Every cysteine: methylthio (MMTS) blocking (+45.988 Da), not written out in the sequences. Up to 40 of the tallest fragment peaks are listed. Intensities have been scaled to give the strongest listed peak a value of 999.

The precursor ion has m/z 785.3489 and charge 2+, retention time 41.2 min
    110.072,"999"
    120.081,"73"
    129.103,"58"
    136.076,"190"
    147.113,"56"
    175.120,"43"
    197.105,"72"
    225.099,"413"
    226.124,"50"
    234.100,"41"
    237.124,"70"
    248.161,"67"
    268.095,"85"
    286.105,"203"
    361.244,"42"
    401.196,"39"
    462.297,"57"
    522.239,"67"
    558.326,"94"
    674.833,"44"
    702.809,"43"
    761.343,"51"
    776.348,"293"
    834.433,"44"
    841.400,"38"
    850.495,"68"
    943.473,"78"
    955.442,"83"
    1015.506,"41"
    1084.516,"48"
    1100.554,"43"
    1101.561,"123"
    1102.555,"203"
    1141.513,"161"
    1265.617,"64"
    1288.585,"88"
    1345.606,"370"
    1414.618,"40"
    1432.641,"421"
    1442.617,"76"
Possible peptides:
* HSGFGENYRPQMF (0.99)
Mods: none
Formula: C70H96N20O20S
Monoisotopic mass: 1568.6830 Da
Intensity explained: 65%
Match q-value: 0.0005
Source protein: Elongation factor Tu, mitochondrial (TUF1, P02992)
Protein's organism: Saccharomyces cerevisiae
Neutral mass: 1568.683 Da
Termini: one end was not made by the enzyme
Residues whose order the peaks leave open: G5-E6, Y8-R9, P10-M12
Marked peaks: {"110.072": "imm. H", "120.081": "imm. F", "136.076": "imm. Y", "197.105": "a2", "225.099": "b2", "522.239": "y4", "702.809": "b12++", "776.348": "precursor-H2O++", "841.400": "y6", "955.442": "y7", "1141.513": "y9", "1288.585": "y10", "1345.606": "y11", "1414.618": "y12-H2O", "1432.641": "y12"}

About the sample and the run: The analysed material came from Saccharomyces cerevisiae. Peptides were generated by digestion with trypsin.